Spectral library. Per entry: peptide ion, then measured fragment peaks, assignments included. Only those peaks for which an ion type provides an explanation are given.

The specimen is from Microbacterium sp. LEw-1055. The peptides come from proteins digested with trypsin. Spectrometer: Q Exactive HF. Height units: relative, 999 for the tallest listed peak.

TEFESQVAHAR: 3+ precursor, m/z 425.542
101.0716	429	Imm-Q
102.0557	102	Imm-E
110.0716	279	Imm-H
120.0809	999	Imm-F
175.1192	476	y1
203.1021	578	a2
216.0988	85	SQ internal
231.0955	132	b2
246.1563	92	y2
383.2144	78	y3
454.2521	272	y4
553.3185	69	y5
768.4119	131	y7
Certainty: confident

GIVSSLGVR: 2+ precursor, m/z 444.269
72.0814	942	Imm-V
86.0969	999	Imm-L/I
143.1179	903	a2
158.0928	46	y1-NH3
159.1122	40	VS-CO internal
171.1125	269	b2
175.1190	301	y1
187.1074	53	VS internal
270.1815	30	b3
314.1812	43	y3-NH3
331.2114	51	y3
531.3243	94	y5
618.3583	331	y6
717.4224	160	y7
Certainty: confident

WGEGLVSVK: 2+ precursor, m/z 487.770
72.0814	834	Imm-V
84.0814	102	Imm-K-NH3
86.0970	680	Imm-L/I
129.1033	252	y1-H2O
130.0869	131	y1-NH3
147.1133	395	y1
159.0918	999	Imm-W
333.2144	229	y3
602.3839	71	y6
788.4507	118	y8
Certainty: confident

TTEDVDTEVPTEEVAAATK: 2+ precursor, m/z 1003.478
175.1078	242	a2
185.0922	354	b2-H2O
187.1078	61	DV-CO internal
203.1026	387	b2
215.1012	73	DV internal
231.0964	90	TE internal
245.0763	207	ED internal
248.1603	75	y2
314.1320	68	b3-H2O
319.1967	108	y3
328.1132	99	TED-H2O internal
346.1255	372	TED internal
390.2350	92	y4
429.1579	106	b4-H2O
447.1721	383	b4
457.1913	203	PTEE internal
461.2695	227	y5
528.2352	105	b5-H2O
556.2614	209	PTEEV internal
560.3387	90	y6
627.2975	106	PTEEVA internal
1016.5241	999	y10
1115.5925	203	y11
1244.6243	90	y12
1345.6704	74	y13
1460.7059	206	y14
Certainty: confident